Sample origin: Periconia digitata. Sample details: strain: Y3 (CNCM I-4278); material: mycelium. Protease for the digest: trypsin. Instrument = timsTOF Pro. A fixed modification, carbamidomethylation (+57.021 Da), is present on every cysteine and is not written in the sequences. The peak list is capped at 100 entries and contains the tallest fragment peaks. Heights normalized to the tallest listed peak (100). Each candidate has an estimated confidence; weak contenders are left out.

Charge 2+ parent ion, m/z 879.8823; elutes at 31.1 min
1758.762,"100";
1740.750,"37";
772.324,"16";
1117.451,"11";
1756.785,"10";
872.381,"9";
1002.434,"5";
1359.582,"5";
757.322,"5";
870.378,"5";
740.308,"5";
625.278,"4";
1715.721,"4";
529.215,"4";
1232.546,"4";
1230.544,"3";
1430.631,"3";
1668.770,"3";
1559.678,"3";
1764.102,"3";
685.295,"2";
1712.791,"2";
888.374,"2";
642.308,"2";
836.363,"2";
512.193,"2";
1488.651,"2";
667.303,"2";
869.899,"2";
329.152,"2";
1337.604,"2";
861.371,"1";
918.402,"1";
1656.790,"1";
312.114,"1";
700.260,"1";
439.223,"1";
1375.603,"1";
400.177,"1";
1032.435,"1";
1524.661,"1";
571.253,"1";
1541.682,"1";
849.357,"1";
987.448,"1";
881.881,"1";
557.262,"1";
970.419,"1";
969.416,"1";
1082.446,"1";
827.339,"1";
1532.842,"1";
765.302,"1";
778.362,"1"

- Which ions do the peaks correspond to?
  b3-NH3: 312.114
b3: 329.152
b4: 400.177
y3: 439.223
b5-NH3: 512.193
b5: 529.215
b6-NH3: 625.278
b6: 642.308
y5: 685.295
b7-NH3: 740.308
b7: 757.322
y6: 772.324
b8-H2O: 870.378
b8: 888.374
b9-H2O: 969.416
b9-NH3: 970.419
b9: 987.448
y8: 1002.434
y9: 1117.451
y10: 1230.544
y11: 1359.582
y12: 1430.631
y13-H2O: 1541.682
y13: 1559.678
precursor: 1758.762

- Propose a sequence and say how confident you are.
  QAEAEIDMVSDMYTR (0.99)

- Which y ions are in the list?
  y3, y5, y6, y8, y9, y10, y11, y12 and y13.

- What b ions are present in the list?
  b3, b4, b5, b6, b7, b8 and b9.